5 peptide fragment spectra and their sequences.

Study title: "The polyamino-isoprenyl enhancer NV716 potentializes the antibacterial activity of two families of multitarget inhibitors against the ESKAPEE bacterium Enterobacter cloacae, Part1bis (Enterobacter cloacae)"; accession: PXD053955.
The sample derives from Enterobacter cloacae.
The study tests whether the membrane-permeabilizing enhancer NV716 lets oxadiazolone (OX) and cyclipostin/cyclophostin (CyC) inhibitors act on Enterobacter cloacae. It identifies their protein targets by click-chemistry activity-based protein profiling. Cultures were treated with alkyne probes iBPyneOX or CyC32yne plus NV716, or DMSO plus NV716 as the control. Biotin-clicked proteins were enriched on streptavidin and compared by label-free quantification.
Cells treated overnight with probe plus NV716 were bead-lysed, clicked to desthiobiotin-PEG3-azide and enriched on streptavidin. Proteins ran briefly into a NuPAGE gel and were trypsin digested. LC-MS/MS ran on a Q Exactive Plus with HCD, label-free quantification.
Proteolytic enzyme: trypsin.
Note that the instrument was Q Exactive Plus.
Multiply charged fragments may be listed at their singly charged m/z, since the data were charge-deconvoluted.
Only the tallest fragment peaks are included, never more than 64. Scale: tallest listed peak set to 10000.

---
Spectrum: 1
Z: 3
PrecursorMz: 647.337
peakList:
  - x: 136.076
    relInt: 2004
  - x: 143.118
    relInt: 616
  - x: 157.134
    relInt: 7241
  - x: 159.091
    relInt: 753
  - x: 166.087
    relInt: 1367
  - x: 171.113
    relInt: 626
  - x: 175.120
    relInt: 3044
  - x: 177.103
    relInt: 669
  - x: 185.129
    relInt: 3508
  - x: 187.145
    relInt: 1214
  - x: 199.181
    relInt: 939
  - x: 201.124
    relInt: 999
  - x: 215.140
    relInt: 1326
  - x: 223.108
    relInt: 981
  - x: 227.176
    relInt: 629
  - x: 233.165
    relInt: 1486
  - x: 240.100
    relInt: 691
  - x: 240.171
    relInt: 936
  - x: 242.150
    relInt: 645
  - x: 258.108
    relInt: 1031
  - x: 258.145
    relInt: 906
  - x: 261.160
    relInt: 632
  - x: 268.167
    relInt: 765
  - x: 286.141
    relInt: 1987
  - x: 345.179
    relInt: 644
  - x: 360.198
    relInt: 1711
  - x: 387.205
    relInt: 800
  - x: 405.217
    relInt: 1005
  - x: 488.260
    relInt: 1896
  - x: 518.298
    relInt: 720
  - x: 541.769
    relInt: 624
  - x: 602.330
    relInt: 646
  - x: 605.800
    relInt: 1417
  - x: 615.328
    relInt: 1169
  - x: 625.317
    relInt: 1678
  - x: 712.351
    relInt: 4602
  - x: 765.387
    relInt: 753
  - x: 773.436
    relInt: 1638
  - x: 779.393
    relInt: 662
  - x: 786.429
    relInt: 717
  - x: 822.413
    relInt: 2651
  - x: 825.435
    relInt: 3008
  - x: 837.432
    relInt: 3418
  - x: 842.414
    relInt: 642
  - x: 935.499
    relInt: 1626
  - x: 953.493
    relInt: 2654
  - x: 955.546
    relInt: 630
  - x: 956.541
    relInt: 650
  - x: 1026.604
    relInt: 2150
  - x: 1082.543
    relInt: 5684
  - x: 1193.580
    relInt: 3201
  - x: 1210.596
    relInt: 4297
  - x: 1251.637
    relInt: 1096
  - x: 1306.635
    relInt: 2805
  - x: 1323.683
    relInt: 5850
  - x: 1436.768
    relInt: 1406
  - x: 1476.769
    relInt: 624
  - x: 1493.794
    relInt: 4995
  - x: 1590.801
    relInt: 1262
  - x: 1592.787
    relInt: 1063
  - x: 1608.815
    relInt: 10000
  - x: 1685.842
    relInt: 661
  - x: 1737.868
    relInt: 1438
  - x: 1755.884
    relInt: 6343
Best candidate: ALFN[+0.9840]GLLQEQLSHQGQR (0.90)
PTMs: deamidation on N4
Explained intensity: 70%
Bond coverage: 14 of 16
Precursor neutral mass: 1938.989 Da
What each peak is: int GL-CO 143.118, a2 157.134, int GL 171.113, y1 175.120, b2 185.129, int LL-CO 199.181, int LS 201.124, int LL 227.176, int LF-CO 233.165, int QE-H2O 240.100, int LQ 242.150, int QE 258.108, int LF 261.160, int N[+0.9840]GL 286.141, y3 360.198, y4 488.260, y9²⁺ 541.769, y10²⁺ 605.800, y5 625.317, y6 712.351, y7 825.435, y8 953.493, y9 1082.543, y10-NH3 1193.580, y10 1210.596, y11 1323.683, y12 1436.768, y13-NH3 1476.769, y13 1493.794, y14-H2O 1590.801, y14 1608.815, y15-H2O 1737.868, y15 1755.884

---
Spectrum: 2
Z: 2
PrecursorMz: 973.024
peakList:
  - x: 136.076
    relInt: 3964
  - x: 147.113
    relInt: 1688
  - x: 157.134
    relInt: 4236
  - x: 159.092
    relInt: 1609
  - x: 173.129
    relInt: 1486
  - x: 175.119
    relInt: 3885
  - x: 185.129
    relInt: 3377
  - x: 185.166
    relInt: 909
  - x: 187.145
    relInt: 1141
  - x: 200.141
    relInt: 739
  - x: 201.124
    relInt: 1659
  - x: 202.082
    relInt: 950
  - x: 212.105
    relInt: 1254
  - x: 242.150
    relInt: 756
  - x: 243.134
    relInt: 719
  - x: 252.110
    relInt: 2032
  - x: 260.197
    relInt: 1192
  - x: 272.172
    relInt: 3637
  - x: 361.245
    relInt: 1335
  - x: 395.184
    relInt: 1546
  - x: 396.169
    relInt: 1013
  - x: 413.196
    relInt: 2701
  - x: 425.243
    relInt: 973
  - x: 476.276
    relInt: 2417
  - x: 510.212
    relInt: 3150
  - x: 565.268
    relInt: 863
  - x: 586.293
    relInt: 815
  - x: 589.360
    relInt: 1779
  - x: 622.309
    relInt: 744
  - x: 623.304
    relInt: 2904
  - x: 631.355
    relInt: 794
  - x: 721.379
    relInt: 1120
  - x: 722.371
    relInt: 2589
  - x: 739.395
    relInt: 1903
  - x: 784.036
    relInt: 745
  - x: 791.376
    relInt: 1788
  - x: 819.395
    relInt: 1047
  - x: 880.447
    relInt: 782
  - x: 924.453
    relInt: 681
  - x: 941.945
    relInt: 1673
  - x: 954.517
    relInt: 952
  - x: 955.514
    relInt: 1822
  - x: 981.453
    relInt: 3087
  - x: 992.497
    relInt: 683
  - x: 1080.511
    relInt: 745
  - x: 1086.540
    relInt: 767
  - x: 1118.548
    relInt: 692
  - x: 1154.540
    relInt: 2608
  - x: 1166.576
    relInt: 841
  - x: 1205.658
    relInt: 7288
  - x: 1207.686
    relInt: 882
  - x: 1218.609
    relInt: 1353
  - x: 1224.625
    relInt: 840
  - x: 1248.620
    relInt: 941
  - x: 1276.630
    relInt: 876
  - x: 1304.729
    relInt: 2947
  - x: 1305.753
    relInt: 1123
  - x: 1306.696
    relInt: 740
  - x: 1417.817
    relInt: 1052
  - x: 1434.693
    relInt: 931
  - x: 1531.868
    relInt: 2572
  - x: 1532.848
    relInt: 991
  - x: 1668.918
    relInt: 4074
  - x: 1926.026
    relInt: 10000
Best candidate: QFHNLVSSESLLIDTLK at M+1 (0.99)
PTMs: none
Explained intensity: 39%
Bond coverage: 11 of 16
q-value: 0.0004
Precursor neutral mass: 1944.033 Da (M+1 peak)
What each peak is: y1 147.113, y2 260.197, y3 361.245, b3-H2O 395.184, b3-NH3 396.169, b3 413.196, y4 476.276, b4-NH3 510.212, b10²⁺ 565.268, y5 589.360, b5-H2O 622.309, b5-NH3 623.304, b6-H2O 721.379, b6-NH3 722.371, b6 739.395, y11 1205.658, b11-H2O 1224.625, y12 1304.729, y13 1417.817, y14 1531.868, y15 1668.918

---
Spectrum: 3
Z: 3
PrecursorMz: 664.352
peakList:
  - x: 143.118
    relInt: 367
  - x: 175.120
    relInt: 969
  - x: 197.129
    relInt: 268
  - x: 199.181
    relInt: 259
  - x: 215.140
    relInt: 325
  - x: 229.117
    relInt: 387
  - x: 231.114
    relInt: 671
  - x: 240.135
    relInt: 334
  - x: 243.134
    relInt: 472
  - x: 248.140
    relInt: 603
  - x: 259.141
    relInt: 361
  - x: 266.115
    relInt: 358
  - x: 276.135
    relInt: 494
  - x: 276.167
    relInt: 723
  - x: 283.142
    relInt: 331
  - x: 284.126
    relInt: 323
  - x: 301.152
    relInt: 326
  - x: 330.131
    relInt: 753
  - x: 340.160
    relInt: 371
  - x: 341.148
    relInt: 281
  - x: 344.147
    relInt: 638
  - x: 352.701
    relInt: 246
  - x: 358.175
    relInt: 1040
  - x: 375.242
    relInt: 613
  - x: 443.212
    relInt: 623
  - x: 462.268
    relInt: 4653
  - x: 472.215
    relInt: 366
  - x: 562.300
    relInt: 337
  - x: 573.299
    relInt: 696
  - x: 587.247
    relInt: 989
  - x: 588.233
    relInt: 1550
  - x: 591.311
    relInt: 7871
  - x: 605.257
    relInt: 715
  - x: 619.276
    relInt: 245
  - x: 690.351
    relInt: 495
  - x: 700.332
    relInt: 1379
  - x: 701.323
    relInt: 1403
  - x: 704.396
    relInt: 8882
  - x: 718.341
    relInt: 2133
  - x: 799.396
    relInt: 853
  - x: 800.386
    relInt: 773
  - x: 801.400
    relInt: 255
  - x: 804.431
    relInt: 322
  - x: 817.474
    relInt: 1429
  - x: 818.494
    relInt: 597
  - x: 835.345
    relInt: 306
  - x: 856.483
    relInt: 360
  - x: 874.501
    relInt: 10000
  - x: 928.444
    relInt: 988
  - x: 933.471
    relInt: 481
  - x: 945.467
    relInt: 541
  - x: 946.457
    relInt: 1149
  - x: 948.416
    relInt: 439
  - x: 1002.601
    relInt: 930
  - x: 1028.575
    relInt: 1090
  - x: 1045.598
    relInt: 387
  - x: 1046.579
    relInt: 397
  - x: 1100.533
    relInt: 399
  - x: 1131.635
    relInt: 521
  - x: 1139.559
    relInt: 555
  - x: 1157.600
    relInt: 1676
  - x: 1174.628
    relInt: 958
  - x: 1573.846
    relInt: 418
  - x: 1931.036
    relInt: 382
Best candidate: QFVDDLVEK[+43.0058]GLLESVTR (0.90)
PTMs: carbamylation on K9
Explained intensity: 79%
Bond coverage: 11 of 16
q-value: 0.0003
Precursor neutral mass: 1990.034 Da
What each peak is: y1 175.120, int LE-CO 215.140, int DL 229.117, int LE 243.134, a2 248.140, y2-NH3 259.141, b2 276.135, y2 276.167, int EK[+43.0058]-H2O 283.142, int EK[+43.0058] 301.152, int VDD 330.131, int DDL 344.147, y6²⁺ 352.701, b3-NH3 358.175, int VDDL 443.212, y4 462.268, b4-H2O 472.215, y5-H2O 573.299, b5-H2O 587.247, b5-NH3 588.233, y5 591.311, b5 605.257, a6 690.351, b6-H2O 700.332, y6 704.396, b6 718.341, b7-H2O 799.396, b7-NH3 800.386, y7 817.474, y8-H2O 856.483, y8 874.501, b8-H2O 928.444, b8 946.457, y9-NH3 1028.575, y9 1045.598, b9-NH3 1100.533

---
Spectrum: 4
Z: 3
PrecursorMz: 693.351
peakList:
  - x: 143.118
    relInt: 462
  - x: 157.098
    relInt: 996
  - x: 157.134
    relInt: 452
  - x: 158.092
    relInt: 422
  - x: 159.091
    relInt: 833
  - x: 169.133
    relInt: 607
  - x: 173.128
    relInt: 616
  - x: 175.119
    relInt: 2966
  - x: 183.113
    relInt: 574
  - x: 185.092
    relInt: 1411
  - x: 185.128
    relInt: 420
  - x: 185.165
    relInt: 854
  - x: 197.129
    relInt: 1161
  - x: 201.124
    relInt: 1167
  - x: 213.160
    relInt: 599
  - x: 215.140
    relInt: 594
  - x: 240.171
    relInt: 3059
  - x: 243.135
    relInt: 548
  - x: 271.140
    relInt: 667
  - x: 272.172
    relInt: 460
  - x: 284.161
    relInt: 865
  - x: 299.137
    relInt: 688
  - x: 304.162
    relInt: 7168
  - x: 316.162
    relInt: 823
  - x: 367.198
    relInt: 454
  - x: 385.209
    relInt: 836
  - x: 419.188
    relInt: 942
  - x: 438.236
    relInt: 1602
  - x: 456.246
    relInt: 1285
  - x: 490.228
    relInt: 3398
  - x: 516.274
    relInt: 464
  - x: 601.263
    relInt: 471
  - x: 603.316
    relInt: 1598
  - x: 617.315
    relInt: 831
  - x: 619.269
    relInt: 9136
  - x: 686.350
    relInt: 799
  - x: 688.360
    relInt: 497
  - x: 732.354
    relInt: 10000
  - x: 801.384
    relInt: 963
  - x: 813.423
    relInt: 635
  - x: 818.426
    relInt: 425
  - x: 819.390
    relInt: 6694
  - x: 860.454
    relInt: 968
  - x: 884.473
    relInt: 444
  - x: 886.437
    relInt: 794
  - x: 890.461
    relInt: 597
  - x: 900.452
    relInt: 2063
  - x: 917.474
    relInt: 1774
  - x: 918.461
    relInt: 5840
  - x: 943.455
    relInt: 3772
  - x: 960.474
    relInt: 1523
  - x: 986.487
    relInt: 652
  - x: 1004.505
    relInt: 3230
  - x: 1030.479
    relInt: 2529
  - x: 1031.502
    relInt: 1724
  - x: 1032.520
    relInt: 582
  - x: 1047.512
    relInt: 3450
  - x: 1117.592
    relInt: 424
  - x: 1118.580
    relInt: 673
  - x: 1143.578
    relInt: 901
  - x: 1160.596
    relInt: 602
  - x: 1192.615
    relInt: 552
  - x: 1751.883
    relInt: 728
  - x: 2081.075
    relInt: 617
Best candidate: SPVTAFTDVLSGK[+43.0058]IEADER (0.90)
PTMs: carbamylation on K13
Explained intensity: 78%
Bond coverage: 15 of 18
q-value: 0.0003
Precursor neutral mass: 2077.031 Da
What each peak is: a2 157.098, y1-NH3 158.092, int PV-CO 169.133, int VT-CO 173.128, y1 175.119, int VT-H2O 183.113, b2 185.092, int VL-CO 185.165, int PV 197.129, int VT 201.124, int VL 213.160, int IE-CO 215.140, int IE 243.135, b3 284.161, y2 304.162, int SGK[+43.0058] 316.162, b4-H2O 367.198, b4 385.209, y3 419.188, b5-H2O 438.236, b5 456.246, y4 490.228, y5-H2O 601.263, b6 603.316, y5 619.269, b7-H2O 686.350, y6 732.354, b8-H2O 801.384, b8 819.390, a9 890.461, b9-H2O 900.452, b9 918.461, y8-NH3 943.455, y8 960.474, y9-NH3 1030.479, y9 1047.512, b11 1118.580, y10 1160.596

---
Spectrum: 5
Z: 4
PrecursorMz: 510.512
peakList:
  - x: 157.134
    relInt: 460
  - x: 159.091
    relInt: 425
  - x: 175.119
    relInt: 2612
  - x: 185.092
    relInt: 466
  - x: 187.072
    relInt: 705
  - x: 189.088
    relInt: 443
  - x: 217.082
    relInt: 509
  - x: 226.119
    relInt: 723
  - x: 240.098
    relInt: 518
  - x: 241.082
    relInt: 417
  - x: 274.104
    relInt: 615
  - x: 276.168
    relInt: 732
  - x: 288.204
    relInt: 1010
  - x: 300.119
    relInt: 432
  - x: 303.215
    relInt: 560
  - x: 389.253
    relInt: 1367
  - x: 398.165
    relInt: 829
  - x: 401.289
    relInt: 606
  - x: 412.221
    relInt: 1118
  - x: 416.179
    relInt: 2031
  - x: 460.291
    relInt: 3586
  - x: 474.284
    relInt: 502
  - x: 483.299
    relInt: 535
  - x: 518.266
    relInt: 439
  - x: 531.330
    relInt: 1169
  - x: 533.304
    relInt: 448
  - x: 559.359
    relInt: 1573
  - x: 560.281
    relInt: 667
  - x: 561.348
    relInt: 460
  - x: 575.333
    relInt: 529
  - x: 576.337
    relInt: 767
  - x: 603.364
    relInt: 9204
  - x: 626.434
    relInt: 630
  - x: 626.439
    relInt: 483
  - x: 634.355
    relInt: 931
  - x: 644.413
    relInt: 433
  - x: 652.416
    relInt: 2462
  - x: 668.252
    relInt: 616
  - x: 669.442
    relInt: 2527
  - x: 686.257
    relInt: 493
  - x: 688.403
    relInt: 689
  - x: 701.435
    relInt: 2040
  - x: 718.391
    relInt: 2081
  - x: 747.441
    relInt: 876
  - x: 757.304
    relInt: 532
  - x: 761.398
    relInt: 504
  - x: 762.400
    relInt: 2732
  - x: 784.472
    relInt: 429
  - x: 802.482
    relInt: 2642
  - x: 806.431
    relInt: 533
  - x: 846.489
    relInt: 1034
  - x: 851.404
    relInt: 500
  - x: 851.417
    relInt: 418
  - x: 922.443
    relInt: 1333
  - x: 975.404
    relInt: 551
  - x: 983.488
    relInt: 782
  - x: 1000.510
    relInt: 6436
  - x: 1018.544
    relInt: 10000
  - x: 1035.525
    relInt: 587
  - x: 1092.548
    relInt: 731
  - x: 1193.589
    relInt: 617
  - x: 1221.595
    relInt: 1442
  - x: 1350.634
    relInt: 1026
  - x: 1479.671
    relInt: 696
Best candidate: AGKEEAHGAALGEEEVALTR at M+1 (0.99)
PTMs: none
Explained intensity: 25%
Bond coverage: 12 of 19
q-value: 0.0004
Precursor neutral mass: 2038.019 Da (M+1 peak)
What each peak is: y1 175.119, b4-NH3²⁺ 185.092, y2 276.168, y3 389.253, y4 460.291, b11²⁺ 518.266, y5 559.359, y6 688.403, y15²⁺ 762.400, b9 851.404, b10 922.443, b11 1035.525, b12 1092.548, a13 1193.589, b13 1221.595, b14 1350.634, b15 1479.671